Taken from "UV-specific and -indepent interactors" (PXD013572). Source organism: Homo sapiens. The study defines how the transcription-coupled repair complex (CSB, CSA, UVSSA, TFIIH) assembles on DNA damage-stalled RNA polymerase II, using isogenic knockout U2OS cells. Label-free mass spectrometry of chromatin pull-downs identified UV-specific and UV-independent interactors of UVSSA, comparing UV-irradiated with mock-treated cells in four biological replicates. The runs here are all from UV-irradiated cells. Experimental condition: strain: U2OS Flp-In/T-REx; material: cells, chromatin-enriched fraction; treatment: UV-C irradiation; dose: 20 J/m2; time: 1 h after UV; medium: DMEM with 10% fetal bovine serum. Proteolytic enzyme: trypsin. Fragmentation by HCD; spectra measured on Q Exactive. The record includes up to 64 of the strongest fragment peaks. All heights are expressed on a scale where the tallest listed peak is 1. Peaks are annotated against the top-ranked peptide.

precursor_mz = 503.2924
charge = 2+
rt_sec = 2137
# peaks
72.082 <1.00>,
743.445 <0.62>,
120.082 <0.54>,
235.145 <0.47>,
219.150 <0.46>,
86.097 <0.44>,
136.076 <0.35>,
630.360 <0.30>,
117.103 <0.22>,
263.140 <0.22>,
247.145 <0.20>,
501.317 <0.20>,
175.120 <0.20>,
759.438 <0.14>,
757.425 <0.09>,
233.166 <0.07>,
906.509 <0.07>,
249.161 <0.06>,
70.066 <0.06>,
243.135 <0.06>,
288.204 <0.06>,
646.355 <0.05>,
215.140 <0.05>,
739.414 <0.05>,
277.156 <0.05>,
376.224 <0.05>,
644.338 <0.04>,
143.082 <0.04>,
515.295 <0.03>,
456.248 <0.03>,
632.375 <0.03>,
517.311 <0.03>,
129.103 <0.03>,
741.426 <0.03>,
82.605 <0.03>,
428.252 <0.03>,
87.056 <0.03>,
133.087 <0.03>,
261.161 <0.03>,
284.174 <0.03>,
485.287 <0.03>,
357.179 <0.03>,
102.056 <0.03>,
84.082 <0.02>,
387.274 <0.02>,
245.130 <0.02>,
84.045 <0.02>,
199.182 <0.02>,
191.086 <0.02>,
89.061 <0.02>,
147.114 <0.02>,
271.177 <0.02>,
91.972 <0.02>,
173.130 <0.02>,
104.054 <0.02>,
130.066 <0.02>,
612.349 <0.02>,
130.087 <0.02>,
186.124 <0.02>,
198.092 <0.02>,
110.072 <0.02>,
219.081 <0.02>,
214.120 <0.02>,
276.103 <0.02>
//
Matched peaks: 175.120 y1 | 288.204 y2 | 387.274 y3 | 501.317 y4 | 630.360 y5 | 743.445 y6 | 906.509 y7 | 263.140 b2 | 376.224 b3 | 271.177 y2-NH3 | 612.349 y5-H2O | 245.130 b2-H2O | 235.145 a2 | 186.124 internal NV-CO | 214.120 internal NV | 215.140 internal IE-CO | 243.135 internal IE | 249.161 internal YI-CO | 277.156 internal YI | 357.179 internal IEN | 456.248 internal IENV | 72.082 immonium V | 84.045 immonium E-H2O | 86.097 immonium L/I | 87.056 immonium N | 102.056 immonium E | 136.076 immonium Y
Peptide call: VYIENVLR
Probability: 70%
Competing matches: none of these (prob. 30%)